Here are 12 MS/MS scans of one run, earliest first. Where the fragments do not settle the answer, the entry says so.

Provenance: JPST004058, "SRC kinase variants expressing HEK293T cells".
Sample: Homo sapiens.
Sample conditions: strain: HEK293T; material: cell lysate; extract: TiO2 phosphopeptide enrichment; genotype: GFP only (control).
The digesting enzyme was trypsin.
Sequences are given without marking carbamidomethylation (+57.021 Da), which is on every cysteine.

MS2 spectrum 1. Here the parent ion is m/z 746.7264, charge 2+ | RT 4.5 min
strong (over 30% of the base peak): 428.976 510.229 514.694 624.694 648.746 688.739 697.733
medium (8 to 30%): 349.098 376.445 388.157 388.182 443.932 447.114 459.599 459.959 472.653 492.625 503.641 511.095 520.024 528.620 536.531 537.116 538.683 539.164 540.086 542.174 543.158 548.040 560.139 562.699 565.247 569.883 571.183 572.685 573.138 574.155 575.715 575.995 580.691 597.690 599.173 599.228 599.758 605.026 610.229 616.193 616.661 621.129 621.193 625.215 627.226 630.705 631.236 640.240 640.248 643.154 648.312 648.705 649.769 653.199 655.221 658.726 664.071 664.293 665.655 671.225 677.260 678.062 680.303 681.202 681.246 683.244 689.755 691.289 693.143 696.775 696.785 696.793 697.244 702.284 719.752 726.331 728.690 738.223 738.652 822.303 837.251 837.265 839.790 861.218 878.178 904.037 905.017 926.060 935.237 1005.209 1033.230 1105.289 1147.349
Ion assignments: 627.226 (y5) | 1105.289 (y9) | 388.157 (b3 +YSH) | 1033.230 (b8) | 697.244 (y6-NH3) | 572.685 (y10-H3PO4++) | 681.202 (b6-H3PO4) | 935.237 (b8-H3PO4) | 574.155 (b10-H3PO4++) | 624.694 (b11-H3PO4++) | 1005.209 (a8) | 697.733 (precursor-H3PO4++) | 738.223 (precursor-NH3++)
Peptide candidates:
- YSHS(ph)GS(ph)SS(ph)PDTK | doubtful, 35%
- YSHS(ph)GSS(ph)S(ph)PDTK | doubtful, 10%
- YSHS(ph)GS(ph)S(ph)SPDTK | doubtful, 10%
The site of the modification is ambiguous.

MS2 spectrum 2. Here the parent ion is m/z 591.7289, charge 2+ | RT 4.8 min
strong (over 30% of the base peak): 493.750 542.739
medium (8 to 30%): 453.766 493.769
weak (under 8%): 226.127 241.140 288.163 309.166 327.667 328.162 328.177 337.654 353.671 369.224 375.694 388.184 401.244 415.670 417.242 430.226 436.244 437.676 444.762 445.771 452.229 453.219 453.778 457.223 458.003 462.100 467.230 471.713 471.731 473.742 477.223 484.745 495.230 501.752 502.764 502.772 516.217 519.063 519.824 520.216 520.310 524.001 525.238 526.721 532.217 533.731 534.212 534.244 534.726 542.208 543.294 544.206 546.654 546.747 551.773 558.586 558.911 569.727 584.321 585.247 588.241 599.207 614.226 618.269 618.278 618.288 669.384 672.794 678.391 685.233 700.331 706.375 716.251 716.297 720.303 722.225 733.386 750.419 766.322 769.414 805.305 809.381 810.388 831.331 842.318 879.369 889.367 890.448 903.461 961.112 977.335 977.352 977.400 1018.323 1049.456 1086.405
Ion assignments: 369.224 (y3 +PPR) | 353.671 (y5++ +RT(ph)) | 388.184 (y6-H3PO4++) | 903.461 (y7-H3PO4) | 452.229 (y7-H3PO4++) | 716.251 (b5-H3PO4) | 542.739 (precursor-H3PO4++)
Peptide candidates:
- T(ph)KS(ph)RT(ph)PPR | leaning, 75%

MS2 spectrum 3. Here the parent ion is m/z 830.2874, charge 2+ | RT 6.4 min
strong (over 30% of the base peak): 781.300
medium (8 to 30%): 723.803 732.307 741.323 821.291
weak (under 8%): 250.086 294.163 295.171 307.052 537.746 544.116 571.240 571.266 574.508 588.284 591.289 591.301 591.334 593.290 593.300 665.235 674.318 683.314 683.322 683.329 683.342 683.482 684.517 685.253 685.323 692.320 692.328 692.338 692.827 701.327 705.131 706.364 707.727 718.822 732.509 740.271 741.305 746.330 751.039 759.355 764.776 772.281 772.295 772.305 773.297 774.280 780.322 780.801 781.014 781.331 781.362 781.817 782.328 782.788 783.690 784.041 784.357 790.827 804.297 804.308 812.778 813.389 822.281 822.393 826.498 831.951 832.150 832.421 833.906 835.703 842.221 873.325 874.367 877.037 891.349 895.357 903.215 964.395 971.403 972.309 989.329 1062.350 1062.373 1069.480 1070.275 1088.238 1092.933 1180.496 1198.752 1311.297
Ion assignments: 591.289 (y5) | 895.357 (y7 +HS(ph)) | 1062.350 (y8 +S(ph)) | 294.163 (b2 +RH) | 740.271 (y6-H2O) | 804.308 (b6-H3PO4) | 781.300 (precursor-H3PO4++) | 821.291 (precursor-H2O++)
Peptide candidates:
- RHS(ph)HS(ph)HS(ph)PMSTR | doubtful, 15%
- RHS(ph)HSHS(ph)PMS(ph)TR | doubtful, 10%
The site of the modification is ambiguous.

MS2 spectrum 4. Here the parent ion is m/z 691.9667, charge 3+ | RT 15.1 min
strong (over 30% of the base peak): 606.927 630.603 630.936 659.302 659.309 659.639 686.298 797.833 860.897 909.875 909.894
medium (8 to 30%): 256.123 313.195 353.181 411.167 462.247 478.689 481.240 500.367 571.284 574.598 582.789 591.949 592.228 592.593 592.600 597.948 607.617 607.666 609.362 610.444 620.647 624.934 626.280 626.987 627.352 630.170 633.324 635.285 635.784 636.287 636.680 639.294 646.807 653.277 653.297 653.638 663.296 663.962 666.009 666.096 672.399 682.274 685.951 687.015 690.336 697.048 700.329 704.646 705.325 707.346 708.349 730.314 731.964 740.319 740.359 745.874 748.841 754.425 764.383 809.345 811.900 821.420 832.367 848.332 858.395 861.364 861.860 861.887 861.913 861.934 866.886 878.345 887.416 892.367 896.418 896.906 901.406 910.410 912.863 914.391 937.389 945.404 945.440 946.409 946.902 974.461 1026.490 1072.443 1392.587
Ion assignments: 411.167 (y3 +S(ph)PK) | 707.346 (y6 +PAK) | 1072.443 (y9 +PST(ph)) | 861.364 (y15++) | 909.875 (y16++ +P) | 606.927 (y16+++) | 945.404 (y17++ +A) | 630.603 (y17+++) | 353.181 (b4) | 481.240 (b6 +GA) | 832.367 (b16++) | 609.362 (y6-H3PO4) | 974.461 (y9-H3PO4) | 860.897 (y16-H3PO4++) | 896.418 (y17-H3PO4++) | 635.285 (b13-H3PO4++) | 866.886 (b17-H3PO4++) | 659.309 (precursor-H3PO4+++) | 685.951 (precursor-H2O+++) | 686.298 (precursor-NH3+++) | 630.936 (y17+++ isotope) | 635.784 (b13-H3PO4++ isotope) | 636.287 (b13-H3PO4++ 2nd isotope) | 659.639 (precursor-H3PO4+++ isotope) | 861.860 (y15++ isotope)
Peptide candidates:
- SPAPGAPTRS(ph)PST(ph)PAKS(ph)PK | tentative, 60%
- SPAPGAPTRS(ph)PS(ph)TPAKS(ph)PK | doubtful, 15%
- SPAPGAPT(ph)RSPST(ph)PAKS(ph)PK | doubtful, 5%
The site of the modification is ambiguous.

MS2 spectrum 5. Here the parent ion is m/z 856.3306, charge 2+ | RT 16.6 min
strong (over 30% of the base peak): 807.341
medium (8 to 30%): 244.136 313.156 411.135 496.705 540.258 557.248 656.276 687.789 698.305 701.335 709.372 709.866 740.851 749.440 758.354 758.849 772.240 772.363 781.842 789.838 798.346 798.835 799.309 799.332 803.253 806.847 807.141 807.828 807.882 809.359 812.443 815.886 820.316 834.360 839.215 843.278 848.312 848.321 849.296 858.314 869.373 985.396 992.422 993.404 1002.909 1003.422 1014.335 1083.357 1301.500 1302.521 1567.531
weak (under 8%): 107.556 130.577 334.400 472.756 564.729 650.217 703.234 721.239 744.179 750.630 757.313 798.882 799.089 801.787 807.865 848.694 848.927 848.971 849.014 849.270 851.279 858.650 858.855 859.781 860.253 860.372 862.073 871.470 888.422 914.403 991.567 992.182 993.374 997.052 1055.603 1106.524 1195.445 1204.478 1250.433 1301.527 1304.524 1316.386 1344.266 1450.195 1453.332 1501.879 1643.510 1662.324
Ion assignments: 698.305 (y6) | 869.373 (y8 +GN) | 1204.478 (y11 +PS(ph)A) | 1301.527 (y12 +P) | 244.136 (b2 +RS) | 411.135 (b3 +S(ph)) | 772.240 (b6 +PPS(ph)) | 843.278 (b7 +A) | 1014.335 (b9 +GN) | 313.156 (b3-H3PO4) | 1083.357 (b10-H3PO4) | 807.341 (precursor-H3PO4++)
Peptide candidates:
- RSS(ph)PPS(ph)AGNS(ph)PSSLK | doubtful, 20%
- RSS(ph)PPS(ph)AGNSPSS(ph)LK | doubtful, 5%
The site of the modification is ambiguous.

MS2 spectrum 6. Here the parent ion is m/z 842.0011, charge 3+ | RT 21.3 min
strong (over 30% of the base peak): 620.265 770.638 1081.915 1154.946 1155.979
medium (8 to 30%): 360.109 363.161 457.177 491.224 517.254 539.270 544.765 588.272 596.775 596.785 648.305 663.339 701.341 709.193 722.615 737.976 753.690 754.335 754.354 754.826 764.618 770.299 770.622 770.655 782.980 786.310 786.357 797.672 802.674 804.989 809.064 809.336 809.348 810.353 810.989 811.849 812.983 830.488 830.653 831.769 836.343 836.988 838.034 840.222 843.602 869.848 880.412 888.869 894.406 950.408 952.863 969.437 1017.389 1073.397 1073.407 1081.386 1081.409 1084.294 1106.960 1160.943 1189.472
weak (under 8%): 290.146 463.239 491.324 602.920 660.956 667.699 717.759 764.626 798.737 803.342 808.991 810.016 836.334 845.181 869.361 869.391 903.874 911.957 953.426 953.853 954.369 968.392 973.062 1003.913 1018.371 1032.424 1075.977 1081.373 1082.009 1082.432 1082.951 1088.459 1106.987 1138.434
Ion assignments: 701.341 (y7) | 539.270 (y10++ +YGR) | 596.785 (y11++ +D) | 754.335 (y14++ +ADE) | 811.849 (y15++ +D) | 869.361 (y16++ +D) | 952.863 (y17++ +S(ph)) | 1017.389 (y18++ +E) | 1081.409 (y19++ +Q) | 1154.946 (y20++ +F) | 770.299 (y20+++) | 812.983 (y21+++ +Q) | 363.161 (b3 +SQF) | 491.224 (b4 +Q) | 620.265 (b5 +E) | 588.272 (y11-NH3++) | 803.342 (y15-NH3++) | 903.874 (y17-H3PO4++) | 968.392 (y18-H3PO4++) | 1032.424 (y19-H3PO4++) | 1081.386 (b19-H2O++) | 809.336 (precursor-H3PO4+++)
Peptide candidates:
- SQFQES(ph)DDADEDYGRDSGPPTK | fairly confident, 90%
Mass error: +4.1 ppm; Termini: one end was not made by the enzyme

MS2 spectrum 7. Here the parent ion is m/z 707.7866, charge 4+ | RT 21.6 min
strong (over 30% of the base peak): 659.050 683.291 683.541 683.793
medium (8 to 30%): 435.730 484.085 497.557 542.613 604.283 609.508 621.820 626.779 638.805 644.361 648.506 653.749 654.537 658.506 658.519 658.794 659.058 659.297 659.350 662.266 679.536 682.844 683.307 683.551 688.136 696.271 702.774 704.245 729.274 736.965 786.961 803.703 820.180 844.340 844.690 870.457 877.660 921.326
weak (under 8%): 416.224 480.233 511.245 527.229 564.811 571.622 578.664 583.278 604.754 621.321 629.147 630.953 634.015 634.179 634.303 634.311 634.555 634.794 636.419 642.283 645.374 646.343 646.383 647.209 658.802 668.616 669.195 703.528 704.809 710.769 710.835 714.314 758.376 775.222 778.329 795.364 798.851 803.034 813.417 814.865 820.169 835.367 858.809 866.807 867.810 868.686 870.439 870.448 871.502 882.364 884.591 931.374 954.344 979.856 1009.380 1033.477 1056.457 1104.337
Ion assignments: -
Peptide candidates: none found

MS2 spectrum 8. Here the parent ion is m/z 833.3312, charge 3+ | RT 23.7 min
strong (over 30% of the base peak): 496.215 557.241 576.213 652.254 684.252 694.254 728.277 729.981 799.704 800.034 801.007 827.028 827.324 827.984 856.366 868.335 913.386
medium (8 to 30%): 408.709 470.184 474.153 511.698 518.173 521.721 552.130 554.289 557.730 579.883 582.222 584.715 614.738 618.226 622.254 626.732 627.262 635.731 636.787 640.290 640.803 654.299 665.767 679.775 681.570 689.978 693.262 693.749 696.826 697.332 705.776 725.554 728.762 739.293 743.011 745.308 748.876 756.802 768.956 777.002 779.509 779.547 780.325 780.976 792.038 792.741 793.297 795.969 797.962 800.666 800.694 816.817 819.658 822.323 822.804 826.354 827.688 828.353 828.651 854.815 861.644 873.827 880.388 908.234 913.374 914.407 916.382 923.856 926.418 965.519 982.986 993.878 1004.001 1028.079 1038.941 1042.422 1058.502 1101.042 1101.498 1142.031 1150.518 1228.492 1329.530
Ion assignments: 496.215 (y4) | 627.262 (y5 +M) | 856.366 (y7 +TQ) | 913.386 (y8 +G) | 1042.422 (y9 +E) | 521.721 (y9++) | 557.241 (y10++ +A) | 1228.492 (y11 +D) | 614.738 (y11++) | 1329.530 (y12 +T) | 652.254 (b5) | 739.293 (b6 +S) | 868.335 (b7 +E) | 584.715 (b10++ +NGE) | 728.277 (b13++ +TDA) | 554.289 (b5-H3PO4) | 511.698 (b9-NH3++) | 576.213 (b10-NH3++) | 626.732 (b11-NH3++) | 684.252 (b12-NH3++) | 827.324 (precursor-NH3+++)
Peptide candidates:
- RAS(ph)WASENGETDAEGTQMT(ph)PAK selected as M+1 | doubtful, 25%
- RAS(ph)WASEN(deam)GETDAEGTQMT(ph)PAK | doubtful, 20%
The 1 Da shift has two readings: isotope or deamidation.

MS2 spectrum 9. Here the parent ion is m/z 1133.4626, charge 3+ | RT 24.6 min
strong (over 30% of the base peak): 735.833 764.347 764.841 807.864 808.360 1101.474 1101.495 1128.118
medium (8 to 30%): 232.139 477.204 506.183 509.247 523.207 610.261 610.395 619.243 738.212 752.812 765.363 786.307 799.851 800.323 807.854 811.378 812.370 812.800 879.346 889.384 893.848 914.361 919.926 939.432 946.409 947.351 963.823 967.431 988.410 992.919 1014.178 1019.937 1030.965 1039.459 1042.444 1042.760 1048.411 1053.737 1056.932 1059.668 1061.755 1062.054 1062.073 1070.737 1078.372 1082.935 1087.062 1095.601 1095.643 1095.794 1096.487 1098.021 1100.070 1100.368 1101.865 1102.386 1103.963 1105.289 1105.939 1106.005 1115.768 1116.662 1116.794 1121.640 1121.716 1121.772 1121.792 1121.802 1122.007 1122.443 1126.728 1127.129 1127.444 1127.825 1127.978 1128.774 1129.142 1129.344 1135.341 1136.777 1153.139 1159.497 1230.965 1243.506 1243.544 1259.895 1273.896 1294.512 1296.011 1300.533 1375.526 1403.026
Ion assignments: 232.139 (y2 +GR) | 509.247 (y5 +GGY) | 811.378 (y8 +SSQ) | 939.432 (y9 +Q) | 735.833 (y14++) | 764.347 (y15++ +G) | 807.864 (y16++ +S) | 889.384 (y17++ +Y) | 946.409 (y18++ +N) | 1159.497 (y23++) | 523.207 (b5) | 800.323 (b7 +NY) | 914.361 (b8 +N) | 506.183 (b5-NH3) | 619.243 (b6-H2O) | 1127.444 (precursor-H2O+++) | 764.841 (y15++ isotope) | 808.360 (y16++ isotope)
Peptide candidates:
- GYSQSNYNS(ph)PGSGQNYSGPPSSYQSSQGGYGR | leaning, 80%

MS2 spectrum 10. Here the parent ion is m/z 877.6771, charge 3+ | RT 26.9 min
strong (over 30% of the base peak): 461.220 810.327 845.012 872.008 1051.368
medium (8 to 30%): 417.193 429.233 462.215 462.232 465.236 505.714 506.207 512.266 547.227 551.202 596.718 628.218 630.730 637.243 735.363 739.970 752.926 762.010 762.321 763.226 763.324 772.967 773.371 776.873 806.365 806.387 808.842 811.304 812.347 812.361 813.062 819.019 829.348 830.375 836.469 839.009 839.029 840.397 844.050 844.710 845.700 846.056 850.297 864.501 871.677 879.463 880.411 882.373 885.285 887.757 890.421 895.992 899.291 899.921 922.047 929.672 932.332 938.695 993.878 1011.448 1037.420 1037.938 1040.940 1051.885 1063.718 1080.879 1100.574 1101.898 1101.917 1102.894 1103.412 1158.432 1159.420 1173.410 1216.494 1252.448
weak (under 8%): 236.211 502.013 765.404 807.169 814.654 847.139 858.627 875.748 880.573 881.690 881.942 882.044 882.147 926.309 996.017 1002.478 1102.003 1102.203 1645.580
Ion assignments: 461.220 (y4) | 628.218 (y5 +S(ph)) | 505.714 (y8++ +PRE) | 763.226 (y11++ +S(ph)S(ph)T(ph)) | 1051.368 (y16++) | 1101.898 (y17++ +T) | 1158.432 (y18++ +I) | 810.327 (y19+++ +L) | 429.233 (b4) | 811.304 (b13++) | 1173.410 (y9-H2O) | 547.227 (y9-H3PO4++) | 630.730 (y10-H3PO4++) | 512.266 (b5-H2O) | 762.321 (b13-H3PO4++) | 993.878 (b16-NH3++) | 845.012 (precursor-H3PO4+++) | 871.677 (precursor-H2O+++) | 872.008 (precursor-NH3+++)
Peptide candidates:
- DSLITPHVSRS(ph)S(ph)T(ph)PRES(ph)PCGK | doubtful, 35%
- DSLITPHVS(ph)RSS(ph)T(ph)PRES(ph)PCGK | doubtful, 25%
- DSLITPHVS(ph)RS(ph)ST(ph)PRES(ph)PCGK | doubtful, 15%
The site of the modification is ambiguous.

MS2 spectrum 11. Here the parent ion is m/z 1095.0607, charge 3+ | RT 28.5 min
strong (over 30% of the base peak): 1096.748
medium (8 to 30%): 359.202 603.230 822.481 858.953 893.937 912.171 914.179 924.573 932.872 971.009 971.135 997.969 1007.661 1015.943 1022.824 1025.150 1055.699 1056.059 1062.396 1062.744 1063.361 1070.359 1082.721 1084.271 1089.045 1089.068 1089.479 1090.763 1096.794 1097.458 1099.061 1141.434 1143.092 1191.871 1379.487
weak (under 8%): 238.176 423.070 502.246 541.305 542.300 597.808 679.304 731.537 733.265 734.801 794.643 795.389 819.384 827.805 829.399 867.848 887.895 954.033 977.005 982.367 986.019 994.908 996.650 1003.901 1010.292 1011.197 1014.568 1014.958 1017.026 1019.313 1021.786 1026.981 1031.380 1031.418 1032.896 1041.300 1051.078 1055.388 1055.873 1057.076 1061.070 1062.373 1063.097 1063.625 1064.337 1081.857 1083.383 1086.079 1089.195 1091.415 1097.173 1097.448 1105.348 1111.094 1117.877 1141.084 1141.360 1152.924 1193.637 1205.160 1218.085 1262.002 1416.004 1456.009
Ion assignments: -
Peptide candidates: no peptide assigned

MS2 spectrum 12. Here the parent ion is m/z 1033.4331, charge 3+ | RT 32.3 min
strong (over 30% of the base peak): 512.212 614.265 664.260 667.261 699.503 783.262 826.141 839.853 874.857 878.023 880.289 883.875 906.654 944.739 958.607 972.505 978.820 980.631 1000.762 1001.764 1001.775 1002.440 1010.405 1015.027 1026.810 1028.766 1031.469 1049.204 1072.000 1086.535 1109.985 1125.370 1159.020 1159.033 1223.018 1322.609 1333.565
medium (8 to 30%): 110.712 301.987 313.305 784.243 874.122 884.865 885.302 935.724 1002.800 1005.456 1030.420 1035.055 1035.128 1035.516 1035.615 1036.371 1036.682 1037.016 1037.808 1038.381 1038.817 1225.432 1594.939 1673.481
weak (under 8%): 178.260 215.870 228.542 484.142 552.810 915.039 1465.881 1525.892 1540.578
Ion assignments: 839.853 (y13++) | 1109.985 (y19++) | 1223.018 (y21++ +EP) | 1322.609 (y23++ +AQ) | 783.262 (b7) | 1038.381 (b10 +PAS) | 1333.565 (b13 +PVV) | 614.265 (y10-H3PO4++) | 874.857 (y14-NH3++) | 1000.762 (precursor-H3PO4+++)
Peptide candidates:
- T(ph)SADAQEPASPVVSPQQS(ph)PPTS(ph)PHTWR | doubtful, 15%
- TS(ph)ADAQEPASPVVSPQQS(ph)PPTS(ph)PHTWR | doubtful, 10%
The site of the modification is ambiguous.